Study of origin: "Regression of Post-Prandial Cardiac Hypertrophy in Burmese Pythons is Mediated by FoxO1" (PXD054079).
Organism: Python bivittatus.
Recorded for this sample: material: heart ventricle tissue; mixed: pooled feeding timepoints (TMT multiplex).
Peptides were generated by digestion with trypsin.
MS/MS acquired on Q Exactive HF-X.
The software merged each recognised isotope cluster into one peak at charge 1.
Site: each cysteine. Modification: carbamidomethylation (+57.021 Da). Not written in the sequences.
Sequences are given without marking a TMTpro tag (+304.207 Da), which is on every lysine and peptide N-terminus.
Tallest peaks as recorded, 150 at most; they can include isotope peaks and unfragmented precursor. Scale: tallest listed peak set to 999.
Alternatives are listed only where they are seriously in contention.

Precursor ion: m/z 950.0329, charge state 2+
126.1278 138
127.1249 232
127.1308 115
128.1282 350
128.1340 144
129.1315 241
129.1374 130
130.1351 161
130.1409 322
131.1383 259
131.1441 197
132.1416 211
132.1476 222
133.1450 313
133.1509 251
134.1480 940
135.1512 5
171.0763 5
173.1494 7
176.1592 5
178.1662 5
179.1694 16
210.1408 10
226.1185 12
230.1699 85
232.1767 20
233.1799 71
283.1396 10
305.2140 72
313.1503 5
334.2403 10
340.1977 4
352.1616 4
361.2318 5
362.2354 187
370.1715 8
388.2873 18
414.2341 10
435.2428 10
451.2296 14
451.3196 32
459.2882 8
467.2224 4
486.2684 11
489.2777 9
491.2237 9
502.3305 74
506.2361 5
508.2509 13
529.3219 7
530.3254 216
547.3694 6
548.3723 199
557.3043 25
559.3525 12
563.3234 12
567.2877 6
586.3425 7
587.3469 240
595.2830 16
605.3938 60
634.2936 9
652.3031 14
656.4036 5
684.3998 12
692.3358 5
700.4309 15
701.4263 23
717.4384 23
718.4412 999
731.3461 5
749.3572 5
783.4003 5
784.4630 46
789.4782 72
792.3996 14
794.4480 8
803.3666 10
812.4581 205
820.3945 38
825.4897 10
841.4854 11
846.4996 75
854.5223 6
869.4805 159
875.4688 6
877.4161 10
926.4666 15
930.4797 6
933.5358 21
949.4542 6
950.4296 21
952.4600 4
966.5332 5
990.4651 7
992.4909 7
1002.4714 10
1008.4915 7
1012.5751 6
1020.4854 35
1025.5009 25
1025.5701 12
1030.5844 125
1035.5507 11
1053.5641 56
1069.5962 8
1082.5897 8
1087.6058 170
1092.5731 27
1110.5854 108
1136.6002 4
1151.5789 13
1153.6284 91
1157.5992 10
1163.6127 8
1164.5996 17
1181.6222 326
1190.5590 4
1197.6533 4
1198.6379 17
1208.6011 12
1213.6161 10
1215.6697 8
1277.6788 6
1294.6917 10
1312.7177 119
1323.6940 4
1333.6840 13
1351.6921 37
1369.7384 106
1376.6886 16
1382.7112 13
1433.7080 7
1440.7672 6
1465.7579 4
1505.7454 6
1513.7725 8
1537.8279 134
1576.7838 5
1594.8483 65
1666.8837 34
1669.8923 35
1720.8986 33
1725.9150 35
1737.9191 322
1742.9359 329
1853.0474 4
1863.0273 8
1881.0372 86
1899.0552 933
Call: GPAGPQGPSGAP[+15.9949]GPK - 90%
Intensity explained: 84% | From protein: Collagen alpha-1(I) chain (COL1A1, A0A9F2KUT7) | Protein's organism: Python bivittatus
Peak annotations: [(451.3196, "y1"), (548.3723, "y2"), (605.3938, "y3"), (718.4412, "y4"), (789.4782, "y5"), (846.4996, "y6"), (933.5358, "y7"), (1030.5844, "y8"), (1087.6058, "y9"), (1215.6697, "y10"), (1312.7177, "y11"), (1369.7384, "y12"), (1440.7672, "y13"), (1537.8279, "y14"), (362.2354, "b1"), (459.2882, "b2"), (530.3254, "b3"), (587.3469, "b4"), (684.3998, "b5"), (812.4581, "b6"), (869.4805, "b7"), (966.5332, "b8"), (1053.5641, "b9"), (1110.5854, "b10"), (1181.6222, "b11"), (1351.6921, "b13"), (700.4309, "y4-H2O"), (1012.5751, "y8-H2O"), (1069.5962, "y9-H2O"), (1197.6533, "y10-H2O"), (1198.6379, "y10-NH3"), (794.4480, "b6-H2O"), (1035.5507, "b9-H2O"), (1092.5731, "b10-H2O"), (1163.6127, "b11-H2O"), (1164.5996, "b11-NH3"), (1333.6840, "b13-H2O"), (334.2403, "a1"), (502.3305, "a3"), (559.3525, "a4"), (656.4036, "a5"), (784.4630, "a6"), (841.4854, "a7"), (1025.5701, "a9"), (1082.5897, "a10"), (1153.6284, "a11"), (1323.6940, "a13"), (1899.0552, "precursor"), (171.0763, "internal P[+15.9949]G"), (226.1185, "internal PQ"), (283.1396, "internal GPQ"), (313.1503, "internal PSGA"), (370.1715, "internal QGPS"), (451.2296, "internal PAGPQ"), (467.2224, "internal PQGPS"), (508.2509, "internal PAGPQG"), (305.2140, "cleaved tag"), (126.1278, "reporter"), (127.1249, "reporter"), (127.1308, "reporter"), (128.1282, "reporter"), (128.1340, "reporter"), (129.1315, "reporter"), (129.1374, "reporter"), (130.1351, "reporter"), (130.1409, "reporter"), (131.1383, "reporter"), (131.1441, "reporter"), (132.1416, "reporter"), (132.1476, "reporter"), (133.1450, "reporter"), (133.1509, "reporter"), (134.1480, "reporter"), (135.1512, "reporter")]